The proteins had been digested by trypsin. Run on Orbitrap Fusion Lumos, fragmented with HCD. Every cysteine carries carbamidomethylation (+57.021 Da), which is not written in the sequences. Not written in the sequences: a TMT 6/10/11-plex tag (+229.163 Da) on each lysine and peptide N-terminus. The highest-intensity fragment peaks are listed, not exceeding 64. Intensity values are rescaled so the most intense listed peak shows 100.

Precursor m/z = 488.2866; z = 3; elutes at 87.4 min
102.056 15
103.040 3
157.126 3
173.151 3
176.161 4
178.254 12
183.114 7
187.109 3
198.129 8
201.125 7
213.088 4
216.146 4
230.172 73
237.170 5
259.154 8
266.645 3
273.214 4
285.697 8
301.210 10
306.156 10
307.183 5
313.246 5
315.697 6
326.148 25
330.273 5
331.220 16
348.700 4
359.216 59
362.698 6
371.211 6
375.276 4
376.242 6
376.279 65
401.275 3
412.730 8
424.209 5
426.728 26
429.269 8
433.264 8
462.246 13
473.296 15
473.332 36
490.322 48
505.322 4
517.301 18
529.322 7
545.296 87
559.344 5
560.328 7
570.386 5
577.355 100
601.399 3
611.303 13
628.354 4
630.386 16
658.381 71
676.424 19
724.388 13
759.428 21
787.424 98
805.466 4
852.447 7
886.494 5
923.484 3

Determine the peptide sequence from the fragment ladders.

The precursor's neutral mass is 1461.838 Da, given m/z 488.2866 and charge 3+.

y series read C-terminus first; origin at water plus a proton (19.018):
y1 376.279: +357.261 = K(+229.16)
y2 490.322: +114.043 = N
y3 577.355: +87.033 = S
y4 676.424: +99.069 = V
y5 805.466: +129.042 = E
What remains between the final y ion and the whole peptide (MH+)? 657.38 = a gap (residues unknown)

Take a proton (1.007) as the start and read the b series from the N-terminus:
b1 359.216: +358.209 = E with the terminal +229.16
b2 545.296: +186.080 = W
b3 658.381: +113.085 = L/I
b4 787.424: +129.043 = E
b5 886.494: +99.070 = V
Remainder from the last b ion to MH+ minus water: 558.34 = a gap (residues unknown)

The matched peptide is EWLEVSNK, calculated mass 1461.823 Da. Caveat: nothing in these steps tells L from I.

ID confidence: 0.99
Peak labels:
y1: 376.28
y2: 490.32
y3: 577.36
y4: 676.42
y5: 805.47
b1: 359.22
b2: 545.30
b3: 658.38
b4: 787.42
b5: 886.49
y2-NH3: 473.30
y3-H2O: 559.34
y3-NH3: 560.33
a1: 331.22
a2: 517.30
a3: 630.39
a4: 759.43
VS internal: 187.11
Imm-E: 102.06
cleaved tag: 230.17